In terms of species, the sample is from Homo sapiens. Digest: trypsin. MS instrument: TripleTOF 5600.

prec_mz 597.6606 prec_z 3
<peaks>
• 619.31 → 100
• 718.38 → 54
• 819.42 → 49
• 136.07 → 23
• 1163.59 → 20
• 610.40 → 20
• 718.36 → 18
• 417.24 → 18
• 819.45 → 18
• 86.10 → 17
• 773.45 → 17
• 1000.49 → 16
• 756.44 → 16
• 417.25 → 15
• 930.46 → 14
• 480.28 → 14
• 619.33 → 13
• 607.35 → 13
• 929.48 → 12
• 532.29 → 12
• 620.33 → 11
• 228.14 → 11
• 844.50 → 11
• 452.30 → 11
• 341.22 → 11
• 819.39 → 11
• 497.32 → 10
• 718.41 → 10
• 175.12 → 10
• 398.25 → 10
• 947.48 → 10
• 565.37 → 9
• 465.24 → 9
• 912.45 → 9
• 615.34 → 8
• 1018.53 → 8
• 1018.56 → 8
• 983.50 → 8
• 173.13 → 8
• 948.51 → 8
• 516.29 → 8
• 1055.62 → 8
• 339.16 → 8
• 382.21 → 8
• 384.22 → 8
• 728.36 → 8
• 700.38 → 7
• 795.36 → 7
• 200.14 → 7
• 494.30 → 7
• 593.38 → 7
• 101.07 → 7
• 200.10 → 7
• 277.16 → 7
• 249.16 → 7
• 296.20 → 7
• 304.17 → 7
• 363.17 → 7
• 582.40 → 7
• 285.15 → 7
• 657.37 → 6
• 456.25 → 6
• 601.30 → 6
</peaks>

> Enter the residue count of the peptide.
16 residues long.

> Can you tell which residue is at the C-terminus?
Arginine, written R.

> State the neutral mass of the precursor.
1789.960 Da. Working: subtract the proton mass 1.00728 from the m/z, then multiply by 3.

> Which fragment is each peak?
y1 +R at 175.12; y2 +E at 304.17; y3 +I at 417.24; y5 +SD at 619.31; y6 +V at 718.38; y7 +T at 819.42; y8 +Q at 947.48; y9 +A at 1018.53; b4 at 384.22; b7 +LLY at 773.45; b8 +A at 844.50; y5-H2O at 601.30; y8-H2O at 929.48; y8-NH3 at 930.46; y8-H2O++ at 465.24; y9-H2O at 1000.49; y10-H2O at 1163.59; b5-NH3 at 480.28; b6-NH3 at 593.38; b7-NH3 at 756.44; internal-AQ at 200.10; internal-LN at 228.14; internal-LY-CO at 249.16; internal-LY at 277.16; internal-LNL at 341.22; internal-YAQ at 363.17; immonium L/I at 86.10; immonium Q at 101.07; immonium Y at 136.07

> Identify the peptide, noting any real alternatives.
VGLNLLYAQTVSDIER - 99%

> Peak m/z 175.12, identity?
The signal at m/z 175.12 corresponds to y1, namely the last residue (R), charge 1+.

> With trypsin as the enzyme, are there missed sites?
No, none.

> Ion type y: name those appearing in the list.
y1, y2, y3, y5, y6, y7, y8 and y9.